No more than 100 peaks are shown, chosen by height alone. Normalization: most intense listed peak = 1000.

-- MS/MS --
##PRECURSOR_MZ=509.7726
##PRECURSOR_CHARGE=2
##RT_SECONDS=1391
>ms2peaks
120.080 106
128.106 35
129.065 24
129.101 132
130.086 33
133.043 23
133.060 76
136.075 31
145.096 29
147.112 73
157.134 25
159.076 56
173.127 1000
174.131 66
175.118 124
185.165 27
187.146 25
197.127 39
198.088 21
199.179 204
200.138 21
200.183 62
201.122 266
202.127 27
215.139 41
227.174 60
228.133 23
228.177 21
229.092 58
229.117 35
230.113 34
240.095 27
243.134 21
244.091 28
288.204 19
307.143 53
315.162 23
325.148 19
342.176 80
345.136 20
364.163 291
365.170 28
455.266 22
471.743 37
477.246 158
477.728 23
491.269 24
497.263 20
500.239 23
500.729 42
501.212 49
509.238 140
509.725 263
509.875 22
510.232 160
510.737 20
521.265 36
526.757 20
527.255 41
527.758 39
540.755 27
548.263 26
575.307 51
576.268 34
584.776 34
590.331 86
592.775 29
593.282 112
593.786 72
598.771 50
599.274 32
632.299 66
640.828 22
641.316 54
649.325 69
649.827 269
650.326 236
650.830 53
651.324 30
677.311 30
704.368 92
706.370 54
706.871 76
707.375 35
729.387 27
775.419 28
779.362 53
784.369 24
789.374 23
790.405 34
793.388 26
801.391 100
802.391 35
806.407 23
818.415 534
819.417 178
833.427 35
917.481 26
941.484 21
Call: TVNNLIGC[+57.0215]K (confidence 99%)
Theoretical neutral mass: 1017.5277 Da | Explained intensity: 51% | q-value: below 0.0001 | Protein match: WD repeat-containing protein 48 homolog (wdr-48, Q20059) | Taxon: Caenorhabditis elegans | Order taken from the database: none
Annotation: a2 173.127 | y7 818.415 | y3 364.163 | b2 201.122 | LI-28 internal 199.179 | y7 M+1 819.417 | y4 477.246 | y1-18 129.101 | y7-17 801.391 | y6 704.368 | y5 590.331 | NNL internal 342.176 | y1 147.112 | a2 M+1 174.131 | LI-28 internal M+1 200.183 | LI internal 227.174 | NN internal 229.092 | y2 307.143 | y7-17 M+1 802.391 | y1-17 130.086 | y3 M+1 365.170 | b2 M+1 202.127 | y8 917.481 | NL internal 228.133 | b3 315.162 | imm. C(cam) 133.043 | LI internal M+1 228.177 | NL-28 internal 200.138

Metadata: The sample comes from Caenorhabditis elegans. Recorded for this sample: material: embryos; treatment: heat stress (26 °C); extract: GFP-Trap immunoprecipitation. enzyme=trypsin. Instrument used: Orbitrap Exploris 480. Fragmentation used: HCD.